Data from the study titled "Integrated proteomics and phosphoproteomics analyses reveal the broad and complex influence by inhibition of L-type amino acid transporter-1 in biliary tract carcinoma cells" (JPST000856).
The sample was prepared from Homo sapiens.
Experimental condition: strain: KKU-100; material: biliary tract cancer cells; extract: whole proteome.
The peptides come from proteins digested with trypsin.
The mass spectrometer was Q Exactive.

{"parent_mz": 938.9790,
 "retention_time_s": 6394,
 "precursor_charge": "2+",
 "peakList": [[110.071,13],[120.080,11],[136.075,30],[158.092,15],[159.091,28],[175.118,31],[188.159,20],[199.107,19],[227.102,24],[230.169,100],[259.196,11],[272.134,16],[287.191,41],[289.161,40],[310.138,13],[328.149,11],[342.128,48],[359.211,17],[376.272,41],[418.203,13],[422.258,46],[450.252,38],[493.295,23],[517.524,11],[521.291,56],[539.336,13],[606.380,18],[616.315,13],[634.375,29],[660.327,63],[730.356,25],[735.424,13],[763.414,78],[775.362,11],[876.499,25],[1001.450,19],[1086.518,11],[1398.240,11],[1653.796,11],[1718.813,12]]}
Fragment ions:
- 175.118: y1 +R
- 289.161: y2 +N
- 418.203: y3 +E
- 660.327: y5 +IE
- 775.362: y6 +D
- 1001.450: y8 +PE
- 287.191: b1 +(+229.16)-G
- 450.252: b2 +Y
- 521.291: b3 +A
- 634.375: b4 +I
- 763.414: b5 +E
- 876.499: b6 +L
- 158.092: y1-NH3
- 272.134: y2-NH3
- 259.196: a1
- 422.258: a2
- 493.295: a3
- 606.380: a4
- 735.424: a5
- 199.107: int PE-CO
- 227.102: int PE
- 342.128: int PED
- 136.075: imm(Y)
- 230.169: whole tag
Ranking:
* (+229.16)-GYAIELPEDIEENR (99%)
Modified residues: a TMT 6/10/11-plex tag on the N-terminus; Precursor mass error: +0.9 ppm; Protein's organism: Homo sapiens; Measured neutral mass: 1875.943 Da